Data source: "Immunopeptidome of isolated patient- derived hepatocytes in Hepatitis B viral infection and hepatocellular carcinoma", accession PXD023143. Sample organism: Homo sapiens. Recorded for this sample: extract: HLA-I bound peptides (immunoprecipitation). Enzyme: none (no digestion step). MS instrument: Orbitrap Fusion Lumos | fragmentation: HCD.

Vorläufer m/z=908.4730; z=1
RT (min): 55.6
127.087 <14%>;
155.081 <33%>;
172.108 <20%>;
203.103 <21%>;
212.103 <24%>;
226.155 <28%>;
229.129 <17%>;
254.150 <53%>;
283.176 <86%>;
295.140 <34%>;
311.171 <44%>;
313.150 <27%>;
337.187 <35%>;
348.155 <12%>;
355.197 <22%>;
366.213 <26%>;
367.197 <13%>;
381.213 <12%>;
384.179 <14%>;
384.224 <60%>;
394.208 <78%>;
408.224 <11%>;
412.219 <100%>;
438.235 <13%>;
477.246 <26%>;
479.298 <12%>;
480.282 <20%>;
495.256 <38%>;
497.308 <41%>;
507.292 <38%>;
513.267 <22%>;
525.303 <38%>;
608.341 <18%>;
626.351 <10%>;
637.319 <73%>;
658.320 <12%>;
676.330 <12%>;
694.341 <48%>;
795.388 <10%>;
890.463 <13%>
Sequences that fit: {"ITGPGVTTY": "very strong, 99%"}
Modifications: none; Molecular formula: C41H65N9O14; Monoisotopic mass: 907.4651 Da; Share of listed intensity explained: 40%; Protein: Mannan-binding lectin serine protease 2 (MASP2, O00187); Position in protein: 380-388; Taxon: Homo sapiens; Observed mass: 907.466 Da; Order taken from the database: P4-V6, T8-Y9
Marked peaks:
637.319	y6
254.150	internal-PGV
694.341	y7
311.171	internal-GPGV
497.308	a6
507.292	b6-H2O
525.303	b6
313.150	internal-TGPG
212.103	internal-GPG
355.197	internal-PGVT
608.341	b7-H2O
384.179	y3
890.463	p-H2O
676.330	y7-H2O
408.224	b5-H2O
626.351	b7
795.388	y8